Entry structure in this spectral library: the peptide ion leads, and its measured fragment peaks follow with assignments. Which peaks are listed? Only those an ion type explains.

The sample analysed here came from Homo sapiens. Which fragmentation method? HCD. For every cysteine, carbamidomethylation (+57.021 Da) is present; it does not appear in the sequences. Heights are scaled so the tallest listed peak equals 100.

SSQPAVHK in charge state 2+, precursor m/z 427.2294
110.072 3 immonium H
129.102 3 y1-H2O
130.086 3 y1-NH3
147.077 8 a2
147.113 6 y1
157.061 5 b2-H2O
175.071 10 b2
216.098 4 internal SQ
266.161 9 y2-H2O
284.172 12 y2
285.120 8 b3-H2O
303.130 3 b3
331.686 6 y6-NH3++
383.240 3 y3
405.225 10 internal PAVH
418.223 2 p-H2O++
454.277 4 y4
551.331 100 y5
662.364 15 y6-NH3
679.388 3 y6
707.348 3 b7
Certainty: confident, 99%

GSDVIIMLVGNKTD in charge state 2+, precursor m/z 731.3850
127.051 15 b2-H2O
235.092 72 y2
242.078 73 b3-H2O
243.147 13 internal NK
260.088 86 b3
300.167 39 internal GNK
331.162 96 a4
359.158 100 b4
363.188 40 y3
399.236 43 internal VGNK
401.215 13 internal GNKT
444.247 52 a5
454.228 19 b5-H2O
472.240 82 b5
477.235 36 y4
516.242 15 y5-H2O
534.252 88 y5
557.331 19 a6
585.327 38 b6
633.323 79 y6
716.370 34 b7
746.407 41 y7
829.449 55 b8
877.453 69 y8
990.518 57 y9
1103.603 39 y10
Certainty: confident, 99%

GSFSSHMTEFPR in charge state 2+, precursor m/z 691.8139
110.072 12 immonium H
120.081 62 immonium F
145.061 3 b2
175.119 19 y1
225.099 10 internal SH
255.146 16 y2-NH3
269.107 4 internal HM
272.173 27 y2
274.119 19 b3-H2O
361.148 3 b4-H2O
419.242 44 y3
459.219 45 y7++
502.736 17 y8++
537.252 7 y9-H2O++
546.251 26 y9++
548.284 18 y4
575.261 16 a6
585.242 12 b6-H2O
603.257 14 b6
610.777 3 y10-H2O++
619.789 25 y10++
649.333 63 y5
682.807 37 p-H2O++
716.284 4 b7-H2O
734.296 13 b7
780.373 100 y6
917.433 57 y7
946.383 4 b9-H2O
964.387 12 b9
986.450 3 y8-H2O
1004.464 44 y8
1091.498 44 y9
1111.445 6 b10
Certainty: confident, 99%